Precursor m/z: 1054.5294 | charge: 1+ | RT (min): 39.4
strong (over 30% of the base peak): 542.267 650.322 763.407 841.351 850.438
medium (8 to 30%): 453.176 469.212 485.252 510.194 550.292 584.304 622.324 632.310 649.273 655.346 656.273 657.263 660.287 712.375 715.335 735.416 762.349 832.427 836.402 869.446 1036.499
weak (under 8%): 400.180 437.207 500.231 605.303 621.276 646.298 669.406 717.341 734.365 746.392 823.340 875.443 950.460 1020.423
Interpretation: NVEGIHLSW
Probability correct: 0.99
Other candidates: none
Chemical formula: C48H71N13O14 | Theoretical neutral mass: 1053.5243 Da | Error: -2.1 ppm | Bond coverage: 6 of 8 | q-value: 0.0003 | Order taken from the database: N1-E3
Peaks accounted for: 400.180 [b4], 437.207 [int(EGIH)], 542.267 [y4], 622.324 [a6], 632.310 [b6-H2O], 650.322 [b6], 655.346 [y5], 712.375 [y6], 735.416 [a7], 763.407 [b7], 832.427 [b8-H2O], 850.438 [b8]
Likely interfering peptide: DVPSFGPACY (1+, m/z 1055.44): 453.176 [y4], 510.194 [y5], 657.263 [y6], 841.351 [y8]

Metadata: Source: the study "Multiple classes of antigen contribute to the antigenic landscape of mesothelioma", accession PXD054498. The sample derives from Homo sapiens. No protease digestion was performed before the peptides were measured. Acquisition was done on Bruker Daltonics timsTOF series.